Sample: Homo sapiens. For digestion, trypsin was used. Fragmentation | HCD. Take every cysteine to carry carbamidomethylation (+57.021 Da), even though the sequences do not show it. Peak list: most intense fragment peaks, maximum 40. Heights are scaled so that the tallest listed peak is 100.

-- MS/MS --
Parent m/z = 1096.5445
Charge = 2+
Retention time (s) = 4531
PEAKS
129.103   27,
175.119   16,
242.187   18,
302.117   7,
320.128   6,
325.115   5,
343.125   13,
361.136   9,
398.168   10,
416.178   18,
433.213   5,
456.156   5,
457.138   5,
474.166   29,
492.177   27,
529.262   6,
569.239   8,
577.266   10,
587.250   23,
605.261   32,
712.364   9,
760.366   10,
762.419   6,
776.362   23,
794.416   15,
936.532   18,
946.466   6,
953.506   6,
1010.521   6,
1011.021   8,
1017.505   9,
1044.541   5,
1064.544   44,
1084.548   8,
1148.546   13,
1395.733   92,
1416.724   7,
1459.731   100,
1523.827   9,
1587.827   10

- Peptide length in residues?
  The peptide has 20 residues.

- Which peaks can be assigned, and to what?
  [(175.119, "y(1)"), (776.362, "y(6)"), (946.466, "y(8)"), (1017.505, "y(9)"), (1148.546, "y(10)"), (1459.731, "y(13)"), (1587.827, "y(14)"), (794.416, "y(14)(2+)"), (1010.521, "y(18)(2+)"), (361.136, "b(4)"), (492.177, "b(5)"), (605.261, "b(6)"), (1044.541, "b(10)"), (1416.724, "b(14)"), (712.364, "y(6)-64"), (953.506, "y(9)-64"), (1084.548, "y(10)-64"), (1395.733, "y(13)-64"), (1523.827, "y(14)-64"), (762.419, "y(14)-64(2+)"), (343.125, "b(4)-18"), (474.166, "b(5)-18"), (587.250, "b(6)-18"), (577.266, "a(6)"), (1064.544, "precursor-64(2+)"), (242.187, "internal LK"), (302.117, "internal TSM-18"), (320.128, "internal TSM"), (433.213, "internal TSML"), (1011.021, "y(18)(2+) iso1")]

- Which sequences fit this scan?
  GDTSMLKPTLMAAVPEIM(+15.99)DR
Match probability: 0.99
Could also be: none in contention

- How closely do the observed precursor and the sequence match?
  That is an error of +2.6 ppm, since the calculated m/z is 1096.5416.

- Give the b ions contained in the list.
  b4, b5, b6, b10 and b14.

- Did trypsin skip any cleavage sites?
  No.

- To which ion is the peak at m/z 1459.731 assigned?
  What appears at m/z 1459.731 is y(13), namely the last 13 residues (PTLMAAVPEIMDR), charge 1+.